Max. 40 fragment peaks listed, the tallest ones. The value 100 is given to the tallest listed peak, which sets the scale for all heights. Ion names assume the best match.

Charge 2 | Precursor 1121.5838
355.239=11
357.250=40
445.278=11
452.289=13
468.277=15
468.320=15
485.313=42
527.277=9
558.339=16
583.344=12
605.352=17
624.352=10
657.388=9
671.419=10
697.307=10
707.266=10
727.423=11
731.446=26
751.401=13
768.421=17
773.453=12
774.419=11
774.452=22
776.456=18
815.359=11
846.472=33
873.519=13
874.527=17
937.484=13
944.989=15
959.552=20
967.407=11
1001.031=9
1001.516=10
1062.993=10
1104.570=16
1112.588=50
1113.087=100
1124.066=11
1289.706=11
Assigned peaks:
- 357.25: y3 +PLK
- 485.31: y4 +Q
- 731.45: y6 +FV
- 846.47: y7 +D
- 959.55: y8 +I
- 1001.03: y17++
- 355.24: b3 +QLI
- 468.32: b4 +L
- 583.34: b5 +D
- 768.42: b7 +GQ
- 468.28: y4-NH3
- 751.40: b7-NH3
- 937.48: b8-NH3
- 1112.59: parent-H2O++
- 1113.09: parent-NH3++
ID: QLILDGQWDDVIDFVQPLK
Confidence: probable, 90%
PTMs: none | Mass error: -6.7 ppm | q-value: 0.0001 | Observed mass: 2241.153 Da

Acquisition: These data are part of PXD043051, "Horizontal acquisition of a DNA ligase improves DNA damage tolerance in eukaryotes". The sample is from Adineta vaga. Enzyme used for proteolysis: trypsin. Data acquired on timsTOF Pro.